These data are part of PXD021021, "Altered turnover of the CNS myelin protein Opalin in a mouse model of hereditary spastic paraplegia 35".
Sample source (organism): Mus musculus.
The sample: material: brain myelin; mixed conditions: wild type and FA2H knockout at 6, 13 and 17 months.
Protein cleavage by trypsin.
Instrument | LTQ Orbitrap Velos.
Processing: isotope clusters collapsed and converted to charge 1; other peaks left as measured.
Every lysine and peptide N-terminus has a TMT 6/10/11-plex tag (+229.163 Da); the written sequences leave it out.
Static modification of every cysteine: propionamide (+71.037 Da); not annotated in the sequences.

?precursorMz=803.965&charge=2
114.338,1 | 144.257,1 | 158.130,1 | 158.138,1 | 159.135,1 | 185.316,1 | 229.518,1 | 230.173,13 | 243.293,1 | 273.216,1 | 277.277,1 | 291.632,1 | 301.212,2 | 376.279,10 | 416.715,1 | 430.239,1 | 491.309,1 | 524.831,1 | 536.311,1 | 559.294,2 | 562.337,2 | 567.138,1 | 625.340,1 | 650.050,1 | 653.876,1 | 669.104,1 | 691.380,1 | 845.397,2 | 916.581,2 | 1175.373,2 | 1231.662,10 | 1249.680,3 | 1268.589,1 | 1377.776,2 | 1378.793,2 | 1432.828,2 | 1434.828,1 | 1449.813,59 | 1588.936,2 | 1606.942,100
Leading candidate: AEEKEADK (90%)
Chemical formula: C61[13C]12H122N13[15N]3O23; Calculated monoisotopic mass: 1605.9182 Da; Matched intensity: 60%; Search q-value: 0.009; Observed mass: 1605.915 Da; Order not shown by the fragments: none
Annotation:
230.173: tag ion
273.216: a1
301.212: b1
376.279: y1
491.309: y2
524.831: y5 2+
559.294: b3
562.337: y3
653.876: y7 2+
691.380: y4
1231.662: b7
1606.942: prec